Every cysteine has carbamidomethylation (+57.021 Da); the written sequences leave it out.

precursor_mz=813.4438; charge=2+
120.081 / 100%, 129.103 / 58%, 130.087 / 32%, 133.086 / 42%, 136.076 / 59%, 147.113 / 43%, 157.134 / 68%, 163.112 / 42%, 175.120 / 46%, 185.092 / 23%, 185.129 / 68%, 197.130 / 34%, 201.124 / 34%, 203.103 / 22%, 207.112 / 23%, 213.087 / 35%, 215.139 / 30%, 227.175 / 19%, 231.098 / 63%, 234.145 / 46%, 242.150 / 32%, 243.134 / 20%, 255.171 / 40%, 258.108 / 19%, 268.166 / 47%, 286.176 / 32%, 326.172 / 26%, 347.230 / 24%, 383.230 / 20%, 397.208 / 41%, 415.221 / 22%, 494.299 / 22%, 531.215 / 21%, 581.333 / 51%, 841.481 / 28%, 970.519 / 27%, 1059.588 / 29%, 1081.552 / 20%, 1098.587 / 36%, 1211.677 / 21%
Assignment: ALTEIQEFISFISK
Confidence in the match: high
Elemental formula: C76H120N16O23 | Monoisotopic mass: 1624.8712 Da | Mass error: +1.1 ppm | Bonds covered: 11 of 13 | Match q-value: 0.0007 | From protein: DNA-dependent protein kinase catalytic subunit (PRKDC, P78527) | Location: 3134-3147 | Organism: Homo sapiens | Cleavage: one end was not made by the enzyme | Order not shown by the fragments: A1-L2, F8-I9
Peak annotations: 120.081 -> imm F, 129.103 -> y1-H2O, 130.087 -> y1-NH3, 147.113 -> y1, 157.134 -> a2, 185.129 -> b2, 197.130 -> int LT-H2O, 201.124 -> int IS, 203.103 -> int TE-CO, 213.087 -> int TE-H2O, 215.139 -> int LT, 231.098 -> int TE, 234.145 -> y2, 242.150 -> int IQ, 243.134 -> int EI, 258.108 -> int QE, 268.166 -> b3-H2O, 286.176 -> b3, 347.230 -> y3, 397.208 -> b4-H2O, 415.221 -> b4, 494.299 -> y4, 581.333 -> y5, 841.481 -> y7, 970.519 -> y8, 1081.552 -> y9-NH3, 1098.587 -> y9, 1211.677 -> y10

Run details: Sample species: Homo sapiens. The sample: strain: Panc-1; material: pancreatic ductal adenocarcinoma cells; treatment: pull-down with bait Flag-PAI-1; extract: anti-Flag immunoprecipitate. The digest was prepared with trypsin. Mass spectrometer: Q Exactive Plus. Fragmentation method: HCD.